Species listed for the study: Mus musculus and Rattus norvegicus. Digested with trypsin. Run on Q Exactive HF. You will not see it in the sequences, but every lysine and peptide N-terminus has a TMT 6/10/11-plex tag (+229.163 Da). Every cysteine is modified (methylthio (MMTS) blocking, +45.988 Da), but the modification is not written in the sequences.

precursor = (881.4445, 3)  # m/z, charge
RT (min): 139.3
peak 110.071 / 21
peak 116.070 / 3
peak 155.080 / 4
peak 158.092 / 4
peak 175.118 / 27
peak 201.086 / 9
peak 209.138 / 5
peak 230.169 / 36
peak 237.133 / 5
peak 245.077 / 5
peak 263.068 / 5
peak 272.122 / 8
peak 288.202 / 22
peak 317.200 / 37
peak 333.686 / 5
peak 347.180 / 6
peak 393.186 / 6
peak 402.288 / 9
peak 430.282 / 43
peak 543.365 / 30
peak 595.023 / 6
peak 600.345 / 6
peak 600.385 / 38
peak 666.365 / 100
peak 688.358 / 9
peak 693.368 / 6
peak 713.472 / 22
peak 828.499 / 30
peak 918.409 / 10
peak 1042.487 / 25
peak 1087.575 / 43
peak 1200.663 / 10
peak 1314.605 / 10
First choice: SLLGLDSGDLQGGSASSSDPGTHVR [confident, 99%]
Mods: only the fixed ones
Calculated mass: 2641.3146 Da
Error: -1.1 ppm
Bonds covered: 12 of 24
Protein: Tuberin (Tsc2, P49816)
Interpreted peaks:
y6 666.37
b9 1087.58
b2 430.28
b4 600.39
b1 317.20
cleaved tag 230.17
b3 543.37
b6 828.50
y1 175.12
y10 1042.49
b5 713.47
Imm-H 110.07
b10 1200.66
y14 1314.61
a2 402.29
PGTH internal 393.19
y6 2+ 333.69
HV-CO internal 209.14
HV internal 237.13
y1-NH3 158.09
PG internal 155.08